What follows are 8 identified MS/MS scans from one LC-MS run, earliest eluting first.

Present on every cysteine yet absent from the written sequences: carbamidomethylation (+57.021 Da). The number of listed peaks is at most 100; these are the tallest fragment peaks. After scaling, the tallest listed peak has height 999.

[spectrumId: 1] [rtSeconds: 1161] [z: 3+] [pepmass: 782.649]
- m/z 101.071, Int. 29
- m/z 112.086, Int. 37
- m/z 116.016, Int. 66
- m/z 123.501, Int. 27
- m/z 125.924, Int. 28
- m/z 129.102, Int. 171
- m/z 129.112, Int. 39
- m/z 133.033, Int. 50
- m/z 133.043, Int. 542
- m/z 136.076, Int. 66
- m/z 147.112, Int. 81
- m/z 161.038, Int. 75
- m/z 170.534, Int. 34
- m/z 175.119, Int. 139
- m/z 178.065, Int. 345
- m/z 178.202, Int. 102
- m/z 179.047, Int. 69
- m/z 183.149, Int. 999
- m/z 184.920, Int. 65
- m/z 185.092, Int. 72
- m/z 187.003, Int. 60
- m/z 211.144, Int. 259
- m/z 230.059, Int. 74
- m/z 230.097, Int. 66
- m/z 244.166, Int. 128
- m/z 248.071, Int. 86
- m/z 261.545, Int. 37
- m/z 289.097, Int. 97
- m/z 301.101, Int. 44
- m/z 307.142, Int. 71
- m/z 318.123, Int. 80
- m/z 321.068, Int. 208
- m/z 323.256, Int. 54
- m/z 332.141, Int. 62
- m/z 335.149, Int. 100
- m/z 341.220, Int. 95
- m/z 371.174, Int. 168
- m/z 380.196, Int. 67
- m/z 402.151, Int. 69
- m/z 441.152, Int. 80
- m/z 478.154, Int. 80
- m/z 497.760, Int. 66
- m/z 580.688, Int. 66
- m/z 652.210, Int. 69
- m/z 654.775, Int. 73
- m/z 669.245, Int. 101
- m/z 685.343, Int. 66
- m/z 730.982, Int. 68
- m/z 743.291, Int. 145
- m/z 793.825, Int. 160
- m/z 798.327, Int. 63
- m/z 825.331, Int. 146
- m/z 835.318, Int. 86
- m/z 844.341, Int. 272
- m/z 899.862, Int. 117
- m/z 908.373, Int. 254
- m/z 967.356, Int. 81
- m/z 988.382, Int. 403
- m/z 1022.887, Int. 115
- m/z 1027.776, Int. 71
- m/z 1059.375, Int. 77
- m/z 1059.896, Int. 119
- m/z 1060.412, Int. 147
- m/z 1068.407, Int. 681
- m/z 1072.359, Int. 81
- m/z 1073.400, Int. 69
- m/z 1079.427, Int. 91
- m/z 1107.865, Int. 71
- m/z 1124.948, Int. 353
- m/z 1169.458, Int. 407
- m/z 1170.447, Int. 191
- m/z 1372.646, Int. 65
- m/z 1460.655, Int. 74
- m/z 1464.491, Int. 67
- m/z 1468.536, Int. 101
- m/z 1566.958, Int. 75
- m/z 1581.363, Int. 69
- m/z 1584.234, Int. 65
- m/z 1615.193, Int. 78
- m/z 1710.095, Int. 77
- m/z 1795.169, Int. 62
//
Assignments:
* 101.071 = Imm-Q
* 112.086 = Imm-R-NH3
* 129.112 = Imm-R
* 133.043 = Imm-C(cam)
* 175.119 = y1
* 183.149 = a2
* 185.092 = internal-PS
* 211.144 = b2
* 230.059 = internal-SC-H2O
* 248.071 = internal-SC
* 289.097 = internal-CQ
* 318.123 = y2-NH3
* 321.068 = internal-CC
* 335.149 = y2
* 371.174 = b3
* 478.154 = y3-NH3
* 652.210 = y5-NH3
* 654.775 = y11-NH3++
* 669.245 = y5
* 743.291 = y12++
* 793.825 = y13++
* 825.331 = y7
* 844.341 = y14++
* 899.862 = y15-NH3++
* 908.373 = y15++
* 967.356 = y8-H2O
* 988.382 = y16++
* 1059.896 = y17-NH3++
* 1068.407 = y17++
* 1124.948 = y18++
* 1169.458 = y10
* 1468.536 = y12-NH3
Best match: PLCCQTTCRPSCGVSSCCR, 99%
Share of listed intensity explained: 62%

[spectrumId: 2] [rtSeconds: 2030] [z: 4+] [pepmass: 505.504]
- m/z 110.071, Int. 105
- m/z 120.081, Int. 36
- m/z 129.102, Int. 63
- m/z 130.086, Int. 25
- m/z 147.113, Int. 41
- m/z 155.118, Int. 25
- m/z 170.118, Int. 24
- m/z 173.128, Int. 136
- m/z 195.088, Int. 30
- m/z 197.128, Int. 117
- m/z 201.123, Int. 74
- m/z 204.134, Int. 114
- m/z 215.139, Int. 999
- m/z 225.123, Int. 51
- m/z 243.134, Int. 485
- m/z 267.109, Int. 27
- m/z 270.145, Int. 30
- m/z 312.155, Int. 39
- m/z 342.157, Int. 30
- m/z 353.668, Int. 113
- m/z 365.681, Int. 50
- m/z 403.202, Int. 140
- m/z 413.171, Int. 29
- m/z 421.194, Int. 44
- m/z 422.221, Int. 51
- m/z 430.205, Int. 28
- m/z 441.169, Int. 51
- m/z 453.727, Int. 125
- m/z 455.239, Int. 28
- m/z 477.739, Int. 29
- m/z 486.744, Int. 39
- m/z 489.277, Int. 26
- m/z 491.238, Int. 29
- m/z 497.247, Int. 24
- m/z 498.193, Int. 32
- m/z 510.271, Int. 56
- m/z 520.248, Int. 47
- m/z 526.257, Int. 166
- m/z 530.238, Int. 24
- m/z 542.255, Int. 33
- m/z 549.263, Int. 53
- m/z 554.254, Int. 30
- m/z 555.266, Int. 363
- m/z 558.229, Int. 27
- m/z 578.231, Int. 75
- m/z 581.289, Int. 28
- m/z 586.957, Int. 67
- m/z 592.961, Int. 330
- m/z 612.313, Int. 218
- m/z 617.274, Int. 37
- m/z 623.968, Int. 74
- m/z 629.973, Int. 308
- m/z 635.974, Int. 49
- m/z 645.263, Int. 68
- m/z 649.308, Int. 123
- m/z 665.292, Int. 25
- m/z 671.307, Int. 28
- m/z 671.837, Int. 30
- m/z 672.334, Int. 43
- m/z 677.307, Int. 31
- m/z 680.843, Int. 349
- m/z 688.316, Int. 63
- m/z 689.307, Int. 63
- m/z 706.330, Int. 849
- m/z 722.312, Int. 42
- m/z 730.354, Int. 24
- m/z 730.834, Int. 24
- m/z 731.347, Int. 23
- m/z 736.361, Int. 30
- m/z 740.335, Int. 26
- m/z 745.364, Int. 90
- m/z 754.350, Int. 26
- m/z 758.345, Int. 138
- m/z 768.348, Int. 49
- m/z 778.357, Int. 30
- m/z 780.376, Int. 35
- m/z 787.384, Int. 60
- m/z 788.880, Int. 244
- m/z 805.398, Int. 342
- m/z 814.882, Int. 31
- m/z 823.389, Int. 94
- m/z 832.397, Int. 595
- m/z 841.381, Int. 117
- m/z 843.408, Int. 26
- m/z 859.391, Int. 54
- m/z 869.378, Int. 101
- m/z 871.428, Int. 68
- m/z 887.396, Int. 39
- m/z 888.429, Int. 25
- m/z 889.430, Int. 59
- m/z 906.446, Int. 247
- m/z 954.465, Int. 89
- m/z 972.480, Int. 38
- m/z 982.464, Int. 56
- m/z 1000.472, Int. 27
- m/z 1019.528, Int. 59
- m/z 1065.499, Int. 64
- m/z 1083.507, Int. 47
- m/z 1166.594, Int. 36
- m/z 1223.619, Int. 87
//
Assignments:
* 110.071 = Imm-H
* 120.081 = Imm-F
* 129.102 = y1-H2O
* 130.086 = y1-NH3
* 147.113 = y1
* 173.128 = internal-LS-CO
* 195.088 = internal-HG
* 201.123 = internal-LS
* 204.134 = y2
* 215.139 = a2
* 225.123 = b2-H2O
* 243.134 = b2
* 267.109 = internal-EH
* 342.157 = internal-HGF
* 353.668 = y6++
* 403.202 = y7++
* 441.169 = internal-SSEH
* 453.727 = y8++
* 455.239 = internal-HGFL
* 489.277 = y4
* 497.247 = y13+++
* 510.271 = y9++
* 526.257 = y14+++
* 555.266 = y15+++
* 592.961 = y16+++
* 612.313 = y11++
* 635.974 = y17+++
* 649.308 = y5
* 671.837 = y12-H2O++
* 672.334 = y12-NH3++
* 680.843 = y12++
* 688.316 = y6-H2O
* 689.307 = y6-NH3
* 706.330 = y6
* 736.361 = y13-H2O++
* 745.364 = y13++
* 787.384 = y7-H2O
* 788.880 = y14++
* 805.398 = y7
* 823.389 = y15-H2O++
* 832.397 = y15++
* 888.429 = y8-H2O
* 906.446 = y8
* 972.480 = a9
* 982.464 = b9-H2O
* 1000.472 = b9
* 1019.528 = y9
* 1166.594 = y10
* 1223.619 = y11
Best match: IELSSEHGFLTVGCREGK, 99%
Share of listed intensity explained: 74%

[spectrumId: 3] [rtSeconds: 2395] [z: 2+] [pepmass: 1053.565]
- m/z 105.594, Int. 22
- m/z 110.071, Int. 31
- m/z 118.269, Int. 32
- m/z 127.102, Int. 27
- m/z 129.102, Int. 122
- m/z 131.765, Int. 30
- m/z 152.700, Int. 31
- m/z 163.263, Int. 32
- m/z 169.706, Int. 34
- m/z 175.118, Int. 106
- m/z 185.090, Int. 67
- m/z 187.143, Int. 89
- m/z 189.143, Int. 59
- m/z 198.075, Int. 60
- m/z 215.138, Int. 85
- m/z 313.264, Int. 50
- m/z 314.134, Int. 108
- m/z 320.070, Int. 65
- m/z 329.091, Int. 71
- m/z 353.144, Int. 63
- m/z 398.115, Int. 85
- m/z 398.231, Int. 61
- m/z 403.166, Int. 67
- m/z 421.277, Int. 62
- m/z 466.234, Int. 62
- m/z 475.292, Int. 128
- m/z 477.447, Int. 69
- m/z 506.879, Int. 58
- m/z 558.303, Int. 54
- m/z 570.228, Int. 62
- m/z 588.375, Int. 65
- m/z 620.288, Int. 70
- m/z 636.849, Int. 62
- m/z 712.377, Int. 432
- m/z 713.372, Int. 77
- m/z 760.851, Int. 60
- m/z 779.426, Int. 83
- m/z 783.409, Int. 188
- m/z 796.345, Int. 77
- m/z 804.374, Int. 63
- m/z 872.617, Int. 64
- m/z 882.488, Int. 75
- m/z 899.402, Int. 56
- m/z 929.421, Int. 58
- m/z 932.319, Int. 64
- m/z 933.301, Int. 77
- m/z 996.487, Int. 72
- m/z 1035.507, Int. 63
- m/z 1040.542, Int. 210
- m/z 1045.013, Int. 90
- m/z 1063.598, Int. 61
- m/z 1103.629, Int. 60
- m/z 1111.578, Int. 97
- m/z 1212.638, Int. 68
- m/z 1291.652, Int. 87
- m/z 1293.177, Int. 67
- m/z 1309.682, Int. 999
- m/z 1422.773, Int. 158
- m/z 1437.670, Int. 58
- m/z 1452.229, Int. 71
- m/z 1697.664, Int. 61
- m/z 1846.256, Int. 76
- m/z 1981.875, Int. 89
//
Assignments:
* 175.118 = y1
* 185.090 = internal-PS
* 187.143 = a2
* 215.138 = b2
* 314.134 = internal-PSE
* 558.303 = y6
* 712.377 = y8
* 779.426 = b8-H2O
* 783.409 = y9
* 882.488 = y10
* 1040.542 = y12
* 1111.578 = y13
* 1212.638 = y14
* 1291.652 = y15-H2O
* 1309.682 = y15
* 1422.773 = y16
Best match: TLVGPSELPTASAVAPGPGTGAR, 99%
Share of listed intensity explained: 50%

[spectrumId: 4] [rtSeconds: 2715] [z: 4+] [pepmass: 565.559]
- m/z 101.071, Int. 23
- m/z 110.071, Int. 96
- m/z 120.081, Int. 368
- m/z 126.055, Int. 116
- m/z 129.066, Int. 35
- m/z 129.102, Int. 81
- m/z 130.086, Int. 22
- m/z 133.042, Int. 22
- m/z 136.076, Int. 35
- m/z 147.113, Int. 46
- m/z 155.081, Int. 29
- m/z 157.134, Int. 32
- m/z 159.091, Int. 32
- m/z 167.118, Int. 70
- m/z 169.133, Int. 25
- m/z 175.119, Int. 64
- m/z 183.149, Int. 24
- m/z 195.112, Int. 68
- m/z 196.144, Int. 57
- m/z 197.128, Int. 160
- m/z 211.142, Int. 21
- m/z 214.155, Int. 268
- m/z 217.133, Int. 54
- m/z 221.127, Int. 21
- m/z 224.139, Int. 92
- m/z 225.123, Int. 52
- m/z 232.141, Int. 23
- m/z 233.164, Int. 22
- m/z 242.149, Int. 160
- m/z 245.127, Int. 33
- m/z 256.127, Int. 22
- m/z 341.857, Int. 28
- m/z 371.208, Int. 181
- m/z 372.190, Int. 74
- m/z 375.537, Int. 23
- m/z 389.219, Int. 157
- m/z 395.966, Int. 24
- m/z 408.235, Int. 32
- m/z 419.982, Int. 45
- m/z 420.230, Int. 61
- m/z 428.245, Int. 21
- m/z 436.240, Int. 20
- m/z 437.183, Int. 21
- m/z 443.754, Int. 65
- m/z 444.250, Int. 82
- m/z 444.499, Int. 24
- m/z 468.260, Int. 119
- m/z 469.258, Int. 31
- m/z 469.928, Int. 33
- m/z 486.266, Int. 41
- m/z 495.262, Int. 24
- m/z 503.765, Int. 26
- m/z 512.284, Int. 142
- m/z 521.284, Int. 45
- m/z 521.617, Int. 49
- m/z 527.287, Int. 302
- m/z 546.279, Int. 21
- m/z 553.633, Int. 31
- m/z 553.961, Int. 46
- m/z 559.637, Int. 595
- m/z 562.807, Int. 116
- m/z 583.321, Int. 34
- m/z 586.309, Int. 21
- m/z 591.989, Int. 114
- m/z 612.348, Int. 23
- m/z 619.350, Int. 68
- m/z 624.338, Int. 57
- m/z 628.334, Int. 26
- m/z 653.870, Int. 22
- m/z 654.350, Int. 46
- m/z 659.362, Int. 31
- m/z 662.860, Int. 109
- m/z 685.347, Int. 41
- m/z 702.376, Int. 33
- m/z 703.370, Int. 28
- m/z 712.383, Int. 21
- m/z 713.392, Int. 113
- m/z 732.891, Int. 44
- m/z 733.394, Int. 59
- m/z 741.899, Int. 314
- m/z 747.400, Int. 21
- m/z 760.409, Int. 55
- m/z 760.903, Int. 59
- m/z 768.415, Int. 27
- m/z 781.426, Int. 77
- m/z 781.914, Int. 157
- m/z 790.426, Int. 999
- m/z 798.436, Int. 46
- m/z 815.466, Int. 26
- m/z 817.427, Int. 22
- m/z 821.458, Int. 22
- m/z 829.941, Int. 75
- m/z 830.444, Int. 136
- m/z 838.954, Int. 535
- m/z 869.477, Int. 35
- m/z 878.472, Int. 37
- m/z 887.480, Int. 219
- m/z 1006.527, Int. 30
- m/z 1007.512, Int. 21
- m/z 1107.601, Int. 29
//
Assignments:
* 101.071 = a1
* 110.071 = Imm-H
* 120.081 = Imm-F
* 129.066 = internal-GA
* 130.086 = y3+++
* 155.081 = internal-PG
* 159.091 = Imm-W
* 167.118 = internal-PP-CO
* 175.119 = y1
* 195.112 = internal-PP
* 214.155 = a2
* 217.133 = internal-FP-CO
* 224.139 = b2-H2O
* 225.123 = b2-NH3
* 232.141 = y2
* 242.149 = b2
* 245.127 = internal-FP
* 341.857 = y9+++
* 371.208 = b3-H2O
* 372.190 = b3-NH3
* 375.537 = y10+++
* 389.219 = b3
* 408.235 = y7++
* 443.754 = y8++
* 468.260 = b4-H2O
* 486.266 = b4
* 503.765 = y9-NH3++
* 512.284 = y9++
* 527.287 = y15+++
* 559.637 = y16+++
* 562.807 = y10++
* 583.321 = b5
* 591.989 = y17+++
* 619.350 = y11++
* 624.338 = y18+++
* 628.334 = y5-NH3
* 654.350 = y12-NH3++
* 662.860 = y12++
* 685.347 = y6-NH3
* 702.376 = y6
* 713.392 = y13++
* 732.891 = y14-H2O++
* 733.394 = y14-NH3++
* 741.899 = y14++
* 760.409 = b7-NH3
* 781.426 = y15-H2O++
* 781.914 = y15-NH3++
* 790.426 = y15++
* 798.436 = y7-NH3
* 815.466 = y7
* 817.427 = b8-NH3
* 829.941 = y16-H2O++
* 830.444 = y16-NH3++
* 838.954 = y16++
* 869.477 = y8-NH3
* 878.472 = y17-H2O++
* 887.480 = y17++
* 1006.527 = y9-NH3
Best match: QLFPPPPGTSLTHALGAWRGR, 99%
Share of listed intensity explained: 81%

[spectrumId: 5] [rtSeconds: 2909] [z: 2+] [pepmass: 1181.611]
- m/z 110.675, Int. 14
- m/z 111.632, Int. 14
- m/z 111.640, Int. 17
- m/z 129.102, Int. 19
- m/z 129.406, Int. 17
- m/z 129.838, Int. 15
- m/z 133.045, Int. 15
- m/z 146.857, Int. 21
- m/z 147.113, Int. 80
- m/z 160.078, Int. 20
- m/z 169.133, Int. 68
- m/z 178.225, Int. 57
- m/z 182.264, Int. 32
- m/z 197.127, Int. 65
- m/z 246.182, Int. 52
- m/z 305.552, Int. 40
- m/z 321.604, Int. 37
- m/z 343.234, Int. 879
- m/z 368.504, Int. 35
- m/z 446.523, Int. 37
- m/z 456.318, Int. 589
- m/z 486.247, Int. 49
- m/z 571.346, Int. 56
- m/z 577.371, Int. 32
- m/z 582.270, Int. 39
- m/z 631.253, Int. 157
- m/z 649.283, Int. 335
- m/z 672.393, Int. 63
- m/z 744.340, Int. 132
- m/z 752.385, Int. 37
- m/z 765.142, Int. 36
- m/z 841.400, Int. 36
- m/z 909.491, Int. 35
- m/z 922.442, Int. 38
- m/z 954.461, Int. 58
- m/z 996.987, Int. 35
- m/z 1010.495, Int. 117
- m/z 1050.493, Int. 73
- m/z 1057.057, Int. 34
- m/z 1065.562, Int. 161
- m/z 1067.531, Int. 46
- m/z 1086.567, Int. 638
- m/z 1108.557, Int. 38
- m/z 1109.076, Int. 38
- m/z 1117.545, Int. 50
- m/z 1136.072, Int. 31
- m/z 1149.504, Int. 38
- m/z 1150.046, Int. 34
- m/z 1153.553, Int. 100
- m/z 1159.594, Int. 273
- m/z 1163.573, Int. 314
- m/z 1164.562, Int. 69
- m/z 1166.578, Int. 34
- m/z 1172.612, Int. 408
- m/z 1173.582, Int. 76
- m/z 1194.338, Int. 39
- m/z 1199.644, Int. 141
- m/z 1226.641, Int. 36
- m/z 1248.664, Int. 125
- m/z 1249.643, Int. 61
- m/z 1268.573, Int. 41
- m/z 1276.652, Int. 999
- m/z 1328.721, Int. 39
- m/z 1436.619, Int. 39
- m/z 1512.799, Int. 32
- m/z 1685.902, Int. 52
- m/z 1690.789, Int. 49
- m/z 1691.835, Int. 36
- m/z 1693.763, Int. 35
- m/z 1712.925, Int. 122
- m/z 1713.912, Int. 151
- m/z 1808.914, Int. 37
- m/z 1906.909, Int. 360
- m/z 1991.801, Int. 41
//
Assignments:
* 129.102 = y1-H2O
* 147.113 = y1
* 169.133 = internal-PV-CO
* 197.127 = internal-PV
* 246.182 = y2
* 343.234 = y3
* 456.318 = y4
* 486.247 = b4
* 571.346 = y5
* 631.253 = internal-PTSETD
* 672.393 = y6
* 1010.495 = b18++
* 1050.493 = b9
* 1057.057 = y19-NH3++
* 1065.562 = y19++
* 1086.567 = y10
* 1108.557 = b20++
* 1163.573 = b10
* 1172.612 = p-H2O++
* 1199.644 = y11
* 1248.664 = a11
* 1276.652 = b11
* 1906.909 = b17
Best match: MTPRGFSCLLLPTSETDLPVK, 99%
Share of listed intensity explained: 66%

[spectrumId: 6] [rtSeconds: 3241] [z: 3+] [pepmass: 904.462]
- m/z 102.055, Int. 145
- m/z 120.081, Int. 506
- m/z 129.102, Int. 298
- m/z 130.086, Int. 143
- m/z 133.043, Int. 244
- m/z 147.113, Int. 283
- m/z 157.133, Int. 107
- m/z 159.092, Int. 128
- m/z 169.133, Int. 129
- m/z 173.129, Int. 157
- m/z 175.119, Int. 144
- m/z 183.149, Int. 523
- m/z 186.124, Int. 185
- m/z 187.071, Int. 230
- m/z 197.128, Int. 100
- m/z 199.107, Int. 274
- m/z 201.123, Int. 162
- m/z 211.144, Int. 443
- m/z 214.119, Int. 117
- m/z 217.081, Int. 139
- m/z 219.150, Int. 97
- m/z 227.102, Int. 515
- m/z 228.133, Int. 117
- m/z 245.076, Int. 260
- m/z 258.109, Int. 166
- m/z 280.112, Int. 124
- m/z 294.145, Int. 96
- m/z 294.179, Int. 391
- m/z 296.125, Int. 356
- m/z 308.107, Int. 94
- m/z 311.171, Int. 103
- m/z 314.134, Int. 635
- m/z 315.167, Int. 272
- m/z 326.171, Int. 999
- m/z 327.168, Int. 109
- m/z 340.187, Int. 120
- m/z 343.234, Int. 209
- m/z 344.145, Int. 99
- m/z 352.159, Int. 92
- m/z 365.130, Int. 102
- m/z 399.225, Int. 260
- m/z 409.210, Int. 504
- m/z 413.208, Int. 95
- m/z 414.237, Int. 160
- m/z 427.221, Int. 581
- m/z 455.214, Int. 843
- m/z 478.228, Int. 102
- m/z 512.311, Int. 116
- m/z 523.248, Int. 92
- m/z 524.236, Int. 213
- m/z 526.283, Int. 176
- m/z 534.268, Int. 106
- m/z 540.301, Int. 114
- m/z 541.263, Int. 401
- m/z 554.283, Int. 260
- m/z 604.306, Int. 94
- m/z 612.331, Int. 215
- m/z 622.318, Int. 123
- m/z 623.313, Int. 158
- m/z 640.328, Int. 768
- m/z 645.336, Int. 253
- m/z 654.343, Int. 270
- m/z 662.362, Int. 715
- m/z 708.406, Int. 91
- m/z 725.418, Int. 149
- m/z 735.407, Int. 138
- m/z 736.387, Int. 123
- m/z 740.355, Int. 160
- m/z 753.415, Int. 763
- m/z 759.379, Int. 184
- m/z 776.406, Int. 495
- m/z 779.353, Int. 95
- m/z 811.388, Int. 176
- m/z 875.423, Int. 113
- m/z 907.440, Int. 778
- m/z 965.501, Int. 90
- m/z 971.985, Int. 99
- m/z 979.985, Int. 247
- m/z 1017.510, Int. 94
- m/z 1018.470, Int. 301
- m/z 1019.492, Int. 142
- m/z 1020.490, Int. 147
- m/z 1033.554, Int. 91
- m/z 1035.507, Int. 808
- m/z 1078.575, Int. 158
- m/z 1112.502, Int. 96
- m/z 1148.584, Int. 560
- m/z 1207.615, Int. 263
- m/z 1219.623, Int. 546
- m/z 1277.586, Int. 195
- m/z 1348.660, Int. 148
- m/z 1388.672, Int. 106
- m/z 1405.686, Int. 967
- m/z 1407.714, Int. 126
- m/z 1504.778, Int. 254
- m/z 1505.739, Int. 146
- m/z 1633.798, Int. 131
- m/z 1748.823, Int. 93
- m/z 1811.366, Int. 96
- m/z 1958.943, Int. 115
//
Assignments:
* 102.055 = Imm-E
* 120.081 = Imm-F
* 129.102 = y1-H2O
* 130.086 = y1-NH3
* 147.113 = y1
* 169.133 = internal-VP-CO
* 173.129 = internal-SI-CO
* 183.149 = a2
* 186.124 = internal-NV-CO
* 187.071 = internal-GE
* 197.128 = internal-VP
* 199.107 = internal-PE-CO
* 201.123 = internal-SI
* 211.144 = b2
* 214.119 = internal-NV
* 217.081 = internal-ES
* 227.102 = internal-PE
* 228.133 = internal-IN
* 245.076 = internal-DE
* 258.109 = internal-GEA
* 294.179 = y2
* 296.125 = internal-PES-H2O
* 311.171 = internal-NVP
* 314.134 = internal-PES
* 315.167 = internal-SIN
* 326.171 = internal-PLD
* 340.187 = b3
* 344.145 = internal-DEV
* 399.225 = a4
* 409.210 = y3
* 414.237 = internal-SINV
* 427.221 = b4
* 455.214 = internal-PLDE
* 512.311 = a5
* 540.301 = b5
* 541.263 = internal-PESIN
* 554.283 = internal-PLDEV
* 640.328 = internal-PESINV
* 645.336 = y5-NH3
* 654.343 = b6
* 662.362 = y5
* 725.418 = a7
* 735.407 = b7-H2O
* 736.387 = b7-NH3
* 753.415 = b7
* 759.379 = y6-NH3
* 776.406 = y6
* 907.440 = y7
* 979.985 = y17++
* 1018.470 = y8-NH3
* 1035.507 = y8
* 1078.575 = b10
* 1148.584 = y9
* 1207.615 = b11
* 1219.623 = y10
* 1348.660 = y11
* 1388.672 = y12-NH3
* 1405.686 = y12
* 1504.778 = y13
* 1633.798 = y14
* 1748.823 = y15
* 1958.943 = y17
Best match: IPESINVPLDEVGEALQMNPRDFK, 99%
Share of listed intensity explained: 81%

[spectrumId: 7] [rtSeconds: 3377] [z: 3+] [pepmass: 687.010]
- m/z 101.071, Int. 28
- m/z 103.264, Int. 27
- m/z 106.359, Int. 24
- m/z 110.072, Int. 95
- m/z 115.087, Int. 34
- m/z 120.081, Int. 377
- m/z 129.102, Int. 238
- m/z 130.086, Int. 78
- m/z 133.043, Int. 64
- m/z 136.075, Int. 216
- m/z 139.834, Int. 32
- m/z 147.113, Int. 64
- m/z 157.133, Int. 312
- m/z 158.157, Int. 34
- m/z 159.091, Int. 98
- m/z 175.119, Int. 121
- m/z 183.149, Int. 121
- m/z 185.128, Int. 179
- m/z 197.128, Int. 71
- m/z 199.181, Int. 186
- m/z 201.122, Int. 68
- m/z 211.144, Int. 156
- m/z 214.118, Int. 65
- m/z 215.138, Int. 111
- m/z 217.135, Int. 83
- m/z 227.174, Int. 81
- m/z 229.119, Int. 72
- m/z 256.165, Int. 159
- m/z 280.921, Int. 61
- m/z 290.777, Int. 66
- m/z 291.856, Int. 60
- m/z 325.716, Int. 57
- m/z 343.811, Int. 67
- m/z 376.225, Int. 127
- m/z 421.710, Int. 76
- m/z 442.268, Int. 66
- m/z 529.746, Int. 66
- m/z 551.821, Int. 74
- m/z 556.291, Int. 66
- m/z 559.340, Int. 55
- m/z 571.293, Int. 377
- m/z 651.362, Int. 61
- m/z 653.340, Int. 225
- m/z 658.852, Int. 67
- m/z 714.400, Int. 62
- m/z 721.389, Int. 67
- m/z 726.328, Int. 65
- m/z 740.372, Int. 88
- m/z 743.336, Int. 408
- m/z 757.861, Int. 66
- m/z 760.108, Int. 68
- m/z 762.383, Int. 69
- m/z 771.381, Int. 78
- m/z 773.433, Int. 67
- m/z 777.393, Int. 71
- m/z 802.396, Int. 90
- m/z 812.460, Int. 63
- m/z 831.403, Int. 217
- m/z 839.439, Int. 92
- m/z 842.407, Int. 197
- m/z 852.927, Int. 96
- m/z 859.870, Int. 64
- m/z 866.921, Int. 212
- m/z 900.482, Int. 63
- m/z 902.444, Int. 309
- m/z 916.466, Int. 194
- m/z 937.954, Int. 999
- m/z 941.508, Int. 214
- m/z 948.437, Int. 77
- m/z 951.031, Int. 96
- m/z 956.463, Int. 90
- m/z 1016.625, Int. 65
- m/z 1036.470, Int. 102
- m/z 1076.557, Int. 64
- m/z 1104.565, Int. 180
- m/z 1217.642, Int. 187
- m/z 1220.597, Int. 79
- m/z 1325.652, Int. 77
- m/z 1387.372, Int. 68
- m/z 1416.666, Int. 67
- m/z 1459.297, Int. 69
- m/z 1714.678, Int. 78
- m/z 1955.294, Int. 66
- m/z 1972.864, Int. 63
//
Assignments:
* 120.081 = Imm-F
* 157.133 = a2
* 159.091 = Imm-W
* 175.119 = y1
* 185.128 = b2
* 214.118 = internal-AAA
* 256.165 = b3
* 556.291 = y4
* 653.340 = y5
* 740.372 = y6
* 757.861 = y12++
* 831.403 = y13++
* 839.439 = y7
* 866.921 = y14++
* 902.444 = y15++
* 937.954 = y16++
* 1220.597 = b11
Best match: ALAAAFRMWSDVSPFSFR, 99%
Share of listed intensity explained: 36%

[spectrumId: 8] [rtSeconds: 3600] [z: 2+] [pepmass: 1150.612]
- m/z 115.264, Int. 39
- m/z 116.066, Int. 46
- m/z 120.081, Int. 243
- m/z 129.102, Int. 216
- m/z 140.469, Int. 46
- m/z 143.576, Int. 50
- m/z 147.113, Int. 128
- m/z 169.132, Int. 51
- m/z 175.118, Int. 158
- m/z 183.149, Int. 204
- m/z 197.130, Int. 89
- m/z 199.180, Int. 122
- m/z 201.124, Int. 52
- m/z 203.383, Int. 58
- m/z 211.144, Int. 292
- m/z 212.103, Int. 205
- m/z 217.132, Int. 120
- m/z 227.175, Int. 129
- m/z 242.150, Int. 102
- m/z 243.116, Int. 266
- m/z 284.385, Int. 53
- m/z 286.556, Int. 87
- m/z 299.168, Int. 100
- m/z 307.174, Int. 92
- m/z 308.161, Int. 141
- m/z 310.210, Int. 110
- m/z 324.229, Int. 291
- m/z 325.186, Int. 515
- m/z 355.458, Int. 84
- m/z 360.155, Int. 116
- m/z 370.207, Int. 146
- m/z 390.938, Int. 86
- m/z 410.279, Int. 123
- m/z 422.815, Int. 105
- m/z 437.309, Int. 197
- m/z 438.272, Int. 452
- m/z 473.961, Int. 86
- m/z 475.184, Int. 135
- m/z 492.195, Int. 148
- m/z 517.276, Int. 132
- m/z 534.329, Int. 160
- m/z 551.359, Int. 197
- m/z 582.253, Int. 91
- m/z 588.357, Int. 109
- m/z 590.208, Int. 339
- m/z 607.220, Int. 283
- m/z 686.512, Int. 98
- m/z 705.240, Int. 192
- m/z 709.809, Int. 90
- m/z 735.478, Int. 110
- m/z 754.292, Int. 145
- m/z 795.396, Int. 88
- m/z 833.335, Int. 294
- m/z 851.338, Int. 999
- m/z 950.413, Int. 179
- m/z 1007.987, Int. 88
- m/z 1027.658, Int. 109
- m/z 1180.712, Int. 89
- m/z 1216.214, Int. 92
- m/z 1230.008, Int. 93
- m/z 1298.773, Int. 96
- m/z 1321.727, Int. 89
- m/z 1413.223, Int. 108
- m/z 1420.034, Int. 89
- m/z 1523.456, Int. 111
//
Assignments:
* 120.081 = Imm-F
* 129.102 = y1-H2O
* 147.113 = y1
* 169.132 = internal-VP-CO
* 183.149 = internal-PL-CO
* 197.130 = internal-VP
* 199.180 = internal-LL-CO
* 211.144 = internal-PL
* 212.103 = b2
* 227.175 = internal-LL
* 242.150 = internal-AAV
* 307.174 = b3-H2O
* 308.161 = b3-NH3
* 324.229 = internal-PLL
* 325.186 = b3
* 360.155 = internal-PFD
* 410.279 = a4
* 437.309 = internal-PLLI
* 438.272 = b4
* 475.184 = internal-PFDD
* 492.195 = y4
* 534.329 = b5-NH3
* 551.359 = b5
* 590.208 = internal-PFDDD
* 607.220 = y5
* 705.240 = internal-PFDDDD
* 735.478 = b7
* 754.292 = y6
* 833.335 = y7-H2O
* 851.338 = y7
* 950.413 = y8
* 1180.712 = b12
Best match: NPLLILAFVGAAVAVPFDDDDK, 99%
Share of listed intensity explained: 69%

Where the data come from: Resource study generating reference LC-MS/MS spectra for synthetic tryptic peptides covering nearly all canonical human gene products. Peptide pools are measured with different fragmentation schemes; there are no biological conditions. Sample conditions: run type: standard. Fragmentation method: HCD. Source: synthetic peptides.